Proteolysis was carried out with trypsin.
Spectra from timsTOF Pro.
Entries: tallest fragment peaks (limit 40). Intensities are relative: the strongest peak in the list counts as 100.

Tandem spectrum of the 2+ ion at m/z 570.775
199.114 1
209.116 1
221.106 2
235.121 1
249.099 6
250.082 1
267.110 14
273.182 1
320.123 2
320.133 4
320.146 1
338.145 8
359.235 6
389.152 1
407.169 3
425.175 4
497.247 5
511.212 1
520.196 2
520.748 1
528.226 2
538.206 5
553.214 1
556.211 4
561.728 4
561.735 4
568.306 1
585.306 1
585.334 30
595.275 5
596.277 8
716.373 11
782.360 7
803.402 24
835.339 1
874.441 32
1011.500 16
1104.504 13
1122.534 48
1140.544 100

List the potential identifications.
EHASMPEALR [0.99]

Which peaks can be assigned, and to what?
y3 359.235
y5 585.334
y6 716.373
y7 803.402
y8 874.441
y9 1011.500
b2 267.110
b3 338.145
b4 425.175
b5 556.211
y5-NH3 568.306
y9-H2O^2 497.247
b2-H2O 249.099
b3-H2O 320.133
b4-H2O 407.169
b5-H2O 538.206
b8-H2O 835.339
parent 1140.544